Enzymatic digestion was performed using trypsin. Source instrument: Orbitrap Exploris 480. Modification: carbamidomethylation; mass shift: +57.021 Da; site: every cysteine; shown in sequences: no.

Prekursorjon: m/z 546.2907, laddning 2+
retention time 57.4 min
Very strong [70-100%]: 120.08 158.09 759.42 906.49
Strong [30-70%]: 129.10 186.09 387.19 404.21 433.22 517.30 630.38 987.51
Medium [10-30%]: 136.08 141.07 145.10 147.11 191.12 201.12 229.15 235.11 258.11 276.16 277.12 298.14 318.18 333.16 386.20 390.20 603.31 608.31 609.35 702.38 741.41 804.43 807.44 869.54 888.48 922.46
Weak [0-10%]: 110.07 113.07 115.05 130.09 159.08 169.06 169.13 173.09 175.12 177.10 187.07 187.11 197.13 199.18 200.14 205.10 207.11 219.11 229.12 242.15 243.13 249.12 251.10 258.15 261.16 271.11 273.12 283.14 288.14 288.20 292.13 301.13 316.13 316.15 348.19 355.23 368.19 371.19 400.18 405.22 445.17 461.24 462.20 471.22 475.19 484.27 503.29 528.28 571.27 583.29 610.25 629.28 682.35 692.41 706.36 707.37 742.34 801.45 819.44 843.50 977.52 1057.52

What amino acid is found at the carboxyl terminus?
Lysine, written K.

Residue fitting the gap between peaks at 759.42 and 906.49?
Between the peaks lies a gap of 147.07, matching phenylalanine (F), for which the residue mass is 147.07.

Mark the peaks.
120.08	immonium F
129.10	y1-H2O
130.09	y1-NH3
147.11	y1
158.09	a2
169.06	b2-NH3
186.09	b2
191.12	internal-AF-CO
219.11	internal-AF
242.15	internal-IQ
243.13	internal-EL
249.12	internal-FE-CO
258.11	internal-QE
258.15	y2-H2O
276.16	y2
277.12	internal-FE
316.13	b3-NH3
333.16	b3
355.23	internal-LIQ
371.19	internal-IQE
386.20	y3-H2O
387.19	y3-NH3
390.20	internal-FEL
404.21	y3
445.17	b4-NH3
461.24	internal-AFEL
462.20	b4
484.27	internal-ELIQ
503.29	internal-FELI
630.38	y5
741.41	y6-H2O
759.42	y6
888.48	y7-H2O
906.49	y7
977.52	y8

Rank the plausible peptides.
* NAFELIQEK [99%]

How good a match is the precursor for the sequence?
Computed m/z 546.2902, giving +0.9 ppm error.

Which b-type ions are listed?
b2, b3 and b4.

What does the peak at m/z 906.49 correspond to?
m/z 906.49 is labelled y7, which refers to the last 7 residues (FELIQEK), charge 1+.